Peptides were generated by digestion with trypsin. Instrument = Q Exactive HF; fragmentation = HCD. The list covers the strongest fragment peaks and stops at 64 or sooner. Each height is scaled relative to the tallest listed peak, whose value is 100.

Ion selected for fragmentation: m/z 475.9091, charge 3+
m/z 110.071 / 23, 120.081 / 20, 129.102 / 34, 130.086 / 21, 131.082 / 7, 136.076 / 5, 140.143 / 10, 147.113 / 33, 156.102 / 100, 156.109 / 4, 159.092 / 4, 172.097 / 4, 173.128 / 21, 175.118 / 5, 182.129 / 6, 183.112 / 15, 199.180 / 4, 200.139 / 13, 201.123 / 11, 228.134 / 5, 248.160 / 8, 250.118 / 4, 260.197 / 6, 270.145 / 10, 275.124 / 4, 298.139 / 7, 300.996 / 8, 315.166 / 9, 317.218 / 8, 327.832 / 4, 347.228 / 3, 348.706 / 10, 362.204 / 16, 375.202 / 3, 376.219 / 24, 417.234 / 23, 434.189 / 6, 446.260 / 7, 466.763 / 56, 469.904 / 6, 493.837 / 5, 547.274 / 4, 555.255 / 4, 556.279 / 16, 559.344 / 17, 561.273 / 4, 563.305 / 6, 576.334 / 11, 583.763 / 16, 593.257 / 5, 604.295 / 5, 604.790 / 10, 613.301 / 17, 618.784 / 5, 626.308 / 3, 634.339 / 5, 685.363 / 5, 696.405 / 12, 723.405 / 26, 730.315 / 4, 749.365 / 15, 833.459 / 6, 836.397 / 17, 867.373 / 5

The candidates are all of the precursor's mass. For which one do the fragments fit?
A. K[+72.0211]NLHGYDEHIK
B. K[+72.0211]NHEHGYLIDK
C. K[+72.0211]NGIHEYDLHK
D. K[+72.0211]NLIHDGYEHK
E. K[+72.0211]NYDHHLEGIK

Option E: K[+72.0211]NYDHHLEGIK. b and y ion matches: 6 for A, 4 for B, 4 for C, 4 for D and 18 for E.

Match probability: 90%
Interpreted peaks:
y_1-H2O 129.10
y_1 147.11
y_7^2 417.23
H immonium 110.07
y_1-NH3 130.09
a_1 173.13
y_10^2 613.30
y_5 559.34
y_9^2 556.28
b_9^2 583.76
y_6 696.41
y_6^2 348.71
y_10-NH3^2 604.79
b_2 315.17
y_3 317.22
y_4 446.26
b_2-NH3 298.14
p-H2O^3 469.90
y_2 260.20
y_7 833.46
b_6^2 434.19
Y immonium 136.08
y_10-H2O^2 604.30
b_4 593.26
b_6 867.37
b_5 730.32
y_9-H2O^2 547.27
b_8^2 555.26